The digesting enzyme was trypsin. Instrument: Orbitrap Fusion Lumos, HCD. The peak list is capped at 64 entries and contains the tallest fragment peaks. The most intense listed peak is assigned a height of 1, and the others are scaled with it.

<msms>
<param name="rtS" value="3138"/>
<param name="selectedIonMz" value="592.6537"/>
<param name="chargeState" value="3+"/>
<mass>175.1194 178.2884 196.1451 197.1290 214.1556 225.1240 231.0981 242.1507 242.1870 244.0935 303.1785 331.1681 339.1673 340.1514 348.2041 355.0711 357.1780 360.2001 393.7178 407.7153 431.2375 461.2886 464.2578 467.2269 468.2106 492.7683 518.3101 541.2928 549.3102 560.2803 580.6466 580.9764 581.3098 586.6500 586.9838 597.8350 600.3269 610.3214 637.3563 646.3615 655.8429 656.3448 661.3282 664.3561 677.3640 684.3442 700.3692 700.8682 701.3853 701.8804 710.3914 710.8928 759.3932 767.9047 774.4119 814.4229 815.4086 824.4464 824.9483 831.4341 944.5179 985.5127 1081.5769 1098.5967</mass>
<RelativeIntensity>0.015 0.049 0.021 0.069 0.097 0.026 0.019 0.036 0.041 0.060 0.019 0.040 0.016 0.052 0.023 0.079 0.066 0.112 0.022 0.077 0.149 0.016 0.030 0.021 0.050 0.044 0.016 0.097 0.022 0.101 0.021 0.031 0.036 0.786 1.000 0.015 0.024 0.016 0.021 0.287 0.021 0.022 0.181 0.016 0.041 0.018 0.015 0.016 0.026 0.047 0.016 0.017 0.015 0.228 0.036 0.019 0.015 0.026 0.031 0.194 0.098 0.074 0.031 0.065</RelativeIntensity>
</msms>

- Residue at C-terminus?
  Arginine (R).

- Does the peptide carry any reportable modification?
  No.

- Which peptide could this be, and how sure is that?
  #1 QIDQPLHLGITEAGGAR 99%

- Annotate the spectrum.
  175.1194 → y1
214.1556 → a2
225.1240 → b2-NH3
231.0981 → int TE
242.1507 → b2
244.0935 → int DQ
303.1785 → y3
331.1681 → y7++
339.1673 → b3-H2O
340.1514 → b3-NH3
348.2041 → int PLH
357.1780 → b3
360.2001 → y4
407.7153 → b7-H2O++
431.2375 → y5
461.2886 → int PLHL
464.2578 → b8-H2O++
467.2269 → b4-H2O
468.2106 → b4-NH3
492.7683 → b9-H2O++
518.3101 → int PLHLG
541.2928 → y11++
549.3102 → b10-H2O++
560.2803 → y6
586.6500 → parent-H2O+++
586.9838 → parent-NH3+++
597.8350 → y12++
600.3269 → b11-NH3++
637.3563 → y13-H2O++
646.3615 → y13++
661.3282 → y7
664.3561 → b12-H2O++
677.3640 → b6-H2O
700.3692 → b13-NH3++
700.8682 → b13-NH3++ isotope
701.3853 → y14-H2O++
701.8804 → y14-NH3++
710.3914 → y14++
710.8928 → y14++ isotope
759.3932 → y15-NH3++
767.9047 → y15++
774.4119 → y8
814.4229 → b7-H2O
815.4086 → b7-NH3
824.4464 → y16++
824.9483 → y16++ isotope
831.4341 → y9
944.5179 → y10
985.5127 → b9-NH3
1081.5769 → y11
1098.5967 → b10-NH3

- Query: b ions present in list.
  b2 and b3.

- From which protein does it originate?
  4-hydroxy-3-methylbut-2-en-1-yl diphosphate synthase (flavodoxin) (ispG, P62622), residues 198 to 214.

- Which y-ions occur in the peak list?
  y1, y3, y4, y5, y6, y7, y8, y9, y10, y11, y12, y13, y14, y15 and y16.